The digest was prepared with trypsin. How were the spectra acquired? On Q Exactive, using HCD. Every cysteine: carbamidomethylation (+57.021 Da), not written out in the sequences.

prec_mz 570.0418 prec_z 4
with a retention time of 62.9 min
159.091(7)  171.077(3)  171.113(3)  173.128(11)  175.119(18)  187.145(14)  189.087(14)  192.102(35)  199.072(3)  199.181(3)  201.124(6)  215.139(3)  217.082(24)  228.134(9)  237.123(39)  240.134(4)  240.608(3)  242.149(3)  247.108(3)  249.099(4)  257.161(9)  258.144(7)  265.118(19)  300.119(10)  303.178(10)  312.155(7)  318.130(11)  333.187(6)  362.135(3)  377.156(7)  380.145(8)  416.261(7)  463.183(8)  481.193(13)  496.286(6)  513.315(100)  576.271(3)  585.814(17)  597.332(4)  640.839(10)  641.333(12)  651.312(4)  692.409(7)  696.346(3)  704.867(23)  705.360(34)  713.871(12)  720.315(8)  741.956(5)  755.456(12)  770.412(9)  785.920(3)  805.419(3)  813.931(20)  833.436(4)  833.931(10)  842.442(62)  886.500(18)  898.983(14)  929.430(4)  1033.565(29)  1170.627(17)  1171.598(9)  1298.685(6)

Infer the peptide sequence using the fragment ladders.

The 4+ precursor ion, m/z 570.0418, has neutral mass 2276.138 Da.

y ladder as read from the C-terminus, with water plus a proton (19.018) as the base:
y1 175.119: +156.101 = R
y2 303.178: +128.059 = Q
y3 416.261: +113.083 = L/I
y4 513.315: +97.054 = P
y ion 755.456: +242.141 = a gap that could be E + L/I, or K + N
y ion 886.500: +131.044 = M
y ion 1033.565: +147.065 = F
y ion 1170.627: +137.062 = H
y ion 1298.685: +128.058 = Q
MH+ exceeds the last y ion by 978.46, corresponding to a gap that this step does not resolve

Series: b; read from: N-terminus; start: a proton (1.007):
b2 265.118: +264.111 = a gap that could be T + Y
b3 380.145: +115.027 = D
b4 481.193: +101.048 = T

Given the precursor mass, the b ion at 481.193 and the y ion at 1298.685 break bonds that are 498.27 apart: a gap that this step does not resolve

These singly charged ions give only part of the sequence: [264.111 Da]DT[498.27 Da]QHFM[242.141 Da]PLQR. L is written for L/I.

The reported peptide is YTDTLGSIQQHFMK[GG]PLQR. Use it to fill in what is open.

264.111: YT, 264.111 by calculation
498.27: LGSIQ, 498.280 by calculation
242.141: K[GG], 242.138 by calculation
Total: 2276.137 Da calculated, 2276.138 Da from the precursor.

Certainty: 99%
Fragment assignments: y1+ 175.119, y2+ 303.178, y3+ 416.261, y4+ 513.315, y4++ 257.161, y5+ 755.456, y6+ 886.500, y7+ 1033.565, y8+ 1170.627, y8++ 585.814, y9+ 1298.685, y10++ 713.871, y11++ 770.412, y12++ 813.931, y13++ 842.442, y14++ 898.983, y17+++ 705.360, b2+ 265.118, b3+ 380.145, b4+ 481.193, y4-NH3+ 496.286, y9-NH3++ 641.333, y12-NH3++ 805.419, y13-H2O++ 833.436, y13-NH3++ 833.931, b2-H2O+ 247.108, b3-H2O+ 362.135, b4-H2O+ 463.183, b5-H2O+ 576.271, b7-H2O+ 720.315, a2+ 237.123, int LG 171.113, int SI-CO 173.128, int TL-CO 187.145, int TD-CO 189.087, int TD-H2O 199.072, int SI 201.124, int TL 215.139, int TD 217.082, int LGS-H2O 240.134, int IQ 242.149, int LGS 258.144, int TDT-H2O 300.119, int TDT 318.130